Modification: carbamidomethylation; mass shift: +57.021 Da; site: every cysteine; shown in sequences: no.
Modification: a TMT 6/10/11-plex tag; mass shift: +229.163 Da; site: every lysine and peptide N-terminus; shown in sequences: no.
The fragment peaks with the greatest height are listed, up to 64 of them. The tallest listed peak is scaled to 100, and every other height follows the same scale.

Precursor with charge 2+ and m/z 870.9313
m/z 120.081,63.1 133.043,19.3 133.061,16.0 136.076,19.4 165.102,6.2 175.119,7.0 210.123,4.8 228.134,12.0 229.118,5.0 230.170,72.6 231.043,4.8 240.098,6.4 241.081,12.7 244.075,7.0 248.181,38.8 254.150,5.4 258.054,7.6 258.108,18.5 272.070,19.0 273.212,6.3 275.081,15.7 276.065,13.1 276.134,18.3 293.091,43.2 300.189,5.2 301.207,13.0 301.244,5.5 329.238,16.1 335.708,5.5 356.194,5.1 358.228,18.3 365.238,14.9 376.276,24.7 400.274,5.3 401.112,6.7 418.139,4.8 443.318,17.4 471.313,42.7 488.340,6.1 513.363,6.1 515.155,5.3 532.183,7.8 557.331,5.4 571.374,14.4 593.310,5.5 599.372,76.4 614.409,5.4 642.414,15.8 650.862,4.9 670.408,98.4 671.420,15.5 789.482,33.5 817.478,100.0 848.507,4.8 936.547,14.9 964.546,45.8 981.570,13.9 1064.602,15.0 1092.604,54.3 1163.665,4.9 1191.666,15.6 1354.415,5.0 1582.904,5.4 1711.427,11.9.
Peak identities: 133.061: y1, 293.091: y2, 301.207: b1, 358.228: b2, 471.313: b3, 599.372: b4, 670.408: b5, 817.478: b6, 964.546: b7, 1092.604: b8, 1191.666: b9, 275.081: y2-H2O, 276.065: y2-NH3, 532.183: y4-H2O, 273.212: a1, 443.318: a3, 571.374: a4, 642.414: a5, 789.482: a6, 936.547: a7, 1064.602: a8, 228.134: int. QV, 240.098: int. QE-H2O, 258.108: int. QE, 276.134: int. FQ, 356.194: int. QVQ, 418.139: int. QEC, 120.081: immonium F, 133.043: immonium C(cam), 230.170: intact tag
Assignment: AGLQAFFQVQECN
Match confidence: 0.99
Other contenders: none
Modified residues: only the fixed ones; Elemental formula: C74[13C]4H118N19[15N]O23S; Calculated monoisotopic mass: 1739.8504 Da; Matched intensity: 74%; Cleavages seen: 11 of 12; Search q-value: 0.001; Species: Homo sapiens; Measured neutral mass: 1739.848 Da; Peptide ends: one end was not made by the enzyme; Residues whose order the peaks leave open: Q10-E11

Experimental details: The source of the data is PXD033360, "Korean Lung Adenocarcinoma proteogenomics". The sample material stems from Homo sapiens. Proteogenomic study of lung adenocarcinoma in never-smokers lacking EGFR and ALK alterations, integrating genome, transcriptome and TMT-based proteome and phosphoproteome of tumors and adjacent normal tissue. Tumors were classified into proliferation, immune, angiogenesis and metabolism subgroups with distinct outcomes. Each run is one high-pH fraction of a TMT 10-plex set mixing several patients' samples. The digestion used trypsin. The spectra come from Q Exactive, and fragmentation was by HCD.